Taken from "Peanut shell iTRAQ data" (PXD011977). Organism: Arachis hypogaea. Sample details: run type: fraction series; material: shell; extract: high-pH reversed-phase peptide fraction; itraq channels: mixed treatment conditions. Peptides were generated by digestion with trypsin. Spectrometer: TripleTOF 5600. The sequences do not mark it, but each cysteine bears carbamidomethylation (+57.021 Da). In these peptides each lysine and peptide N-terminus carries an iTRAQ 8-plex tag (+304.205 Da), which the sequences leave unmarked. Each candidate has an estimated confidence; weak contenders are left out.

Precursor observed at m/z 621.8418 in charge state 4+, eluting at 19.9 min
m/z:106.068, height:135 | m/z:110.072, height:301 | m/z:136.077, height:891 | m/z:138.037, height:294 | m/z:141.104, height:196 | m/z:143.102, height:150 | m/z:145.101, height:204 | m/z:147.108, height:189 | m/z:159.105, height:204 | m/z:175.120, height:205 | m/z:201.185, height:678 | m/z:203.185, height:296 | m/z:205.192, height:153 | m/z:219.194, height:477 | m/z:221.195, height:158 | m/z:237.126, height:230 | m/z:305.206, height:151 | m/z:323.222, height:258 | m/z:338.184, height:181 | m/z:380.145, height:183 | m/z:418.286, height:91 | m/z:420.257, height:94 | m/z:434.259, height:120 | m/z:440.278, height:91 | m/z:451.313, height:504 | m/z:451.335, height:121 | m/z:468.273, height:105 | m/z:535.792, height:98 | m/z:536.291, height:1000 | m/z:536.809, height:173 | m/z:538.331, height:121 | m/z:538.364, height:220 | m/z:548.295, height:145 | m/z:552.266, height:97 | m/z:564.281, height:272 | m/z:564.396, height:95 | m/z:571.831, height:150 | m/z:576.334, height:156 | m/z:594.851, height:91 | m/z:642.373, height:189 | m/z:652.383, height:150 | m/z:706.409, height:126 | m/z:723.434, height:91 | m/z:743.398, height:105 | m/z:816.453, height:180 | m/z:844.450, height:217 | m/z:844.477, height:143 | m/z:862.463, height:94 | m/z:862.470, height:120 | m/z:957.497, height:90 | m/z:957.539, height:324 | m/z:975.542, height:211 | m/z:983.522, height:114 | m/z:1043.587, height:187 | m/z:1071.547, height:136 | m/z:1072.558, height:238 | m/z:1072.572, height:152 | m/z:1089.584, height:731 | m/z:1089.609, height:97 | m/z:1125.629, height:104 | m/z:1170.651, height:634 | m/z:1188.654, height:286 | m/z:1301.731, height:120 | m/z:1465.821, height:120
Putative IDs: not identified
Observed mass: 2483.338 Da